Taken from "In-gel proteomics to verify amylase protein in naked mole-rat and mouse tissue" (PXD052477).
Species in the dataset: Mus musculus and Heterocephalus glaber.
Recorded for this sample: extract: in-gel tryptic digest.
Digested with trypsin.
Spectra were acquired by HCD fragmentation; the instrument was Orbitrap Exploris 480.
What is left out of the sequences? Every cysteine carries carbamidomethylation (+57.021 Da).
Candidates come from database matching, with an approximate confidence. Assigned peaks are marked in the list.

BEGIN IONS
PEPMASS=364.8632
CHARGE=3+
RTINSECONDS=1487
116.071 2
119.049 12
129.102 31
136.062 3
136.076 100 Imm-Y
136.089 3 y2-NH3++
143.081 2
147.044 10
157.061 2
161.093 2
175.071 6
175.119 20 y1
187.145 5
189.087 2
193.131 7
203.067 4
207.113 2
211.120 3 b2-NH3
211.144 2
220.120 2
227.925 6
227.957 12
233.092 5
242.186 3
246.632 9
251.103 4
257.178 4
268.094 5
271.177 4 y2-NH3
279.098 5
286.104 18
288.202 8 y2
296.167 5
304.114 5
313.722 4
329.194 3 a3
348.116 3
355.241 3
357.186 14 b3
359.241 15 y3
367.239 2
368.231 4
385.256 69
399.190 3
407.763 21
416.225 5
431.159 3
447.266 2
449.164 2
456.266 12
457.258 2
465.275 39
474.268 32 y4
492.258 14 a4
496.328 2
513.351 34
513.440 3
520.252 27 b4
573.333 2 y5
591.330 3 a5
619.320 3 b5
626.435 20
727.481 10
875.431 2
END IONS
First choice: AREYVDALR (0.90)
Modified residues: none
Elemental formula: C47H77N15O15
Explained intensity: 37%
Backbone bonds with an ion: 6 of 8
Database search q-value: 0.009
Precursor neutral mass: 1091.568 Da
Probably co-isolated: YDSTLKPLR, 3+, precursor 364.87. Ions: 279.098 b2, 385.256 y3, 513.351 y4, 626.435 y5, 727.481 y6